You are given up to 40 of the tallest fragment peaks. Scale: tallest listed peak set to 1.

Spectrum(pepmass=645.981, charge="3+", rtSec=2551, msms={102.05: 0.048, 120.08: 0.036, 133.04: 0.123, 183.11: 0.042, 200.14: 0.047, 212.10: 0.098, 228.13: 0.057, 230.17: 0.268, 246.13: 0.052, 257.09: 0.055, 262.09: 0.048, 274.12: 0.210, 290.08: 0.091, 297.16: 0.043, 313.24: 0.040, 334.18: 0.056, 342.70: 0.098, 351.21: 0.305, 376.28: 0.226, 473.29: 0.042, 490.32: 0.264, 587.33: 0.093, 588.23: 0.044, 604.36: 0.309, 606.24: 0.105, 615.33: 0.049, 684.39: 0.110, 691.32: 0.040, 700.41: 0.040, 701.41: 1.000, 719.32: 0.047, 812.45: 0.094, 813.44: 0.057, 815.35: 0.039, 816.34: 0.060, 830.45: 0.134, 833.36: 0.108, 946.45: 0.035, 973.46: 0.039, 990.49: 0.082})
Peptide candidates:
- LC[Carbamidomethyl]MGSGLNLC[Carbamidomethyl]EPNNK[TMT6plex] [very strong, 99%]
Modifications: carbamidomethylation on C2, carbamidomethylation on C10 and a TMT 6/10/11-plex tag on K15
Chemical formula: C76[13C]4H135N22[15N]O26S3
Bond coverage: 10 of 14
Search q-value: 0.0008
Source protein: Serotransferrin (TF, P02787)
Protein positions: 516-530
Measured neutral mass: 1934.921 Da
Residues the ladder does not order: L1-C2, M3-G6
Fragment ions: 376.28 y1 +K[TMT6plex], 490.32 y2 +N, 604.36 y3 +N, 701.41 y4 +P, 351.21 y4 2+, 830.45 y5 +E, 990.49 y6 +C[Carbamidomethyl], 274.12 b2 +LC[Carbamidomethyl], 606.24 b6, 719.32 b7 +L, 833.36 b8 +N, 946.45 b9 +L, 473.29 y2-NH3, 587.33 y3-NH3, 684.39 y4-NH3, 342.70 y4-NH3 2+, 812.45 y5-H2O, 973.46 y6-NH3, 588.23 b6-H2O, 815.35 b8-H2O, 816.34 b8-NH3, 246.13 a2, 691.32 a7, 200.14 internal-LN-CO, 212.10 internal-PN, 228.13 internal-LN, 262.09 internal-C[Carbamidomethyl]E-CO, 290.08 internal-C[Carbamidomethyl]E, 102.05 imm. E, 133.04 imm. C(cam), 230.17 tag ion

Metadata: Taxon: Homo sapiens. The proteins underwent trypsin digestion. Recorded with HCD fragmentation (instrument: LTQ Orbitrap).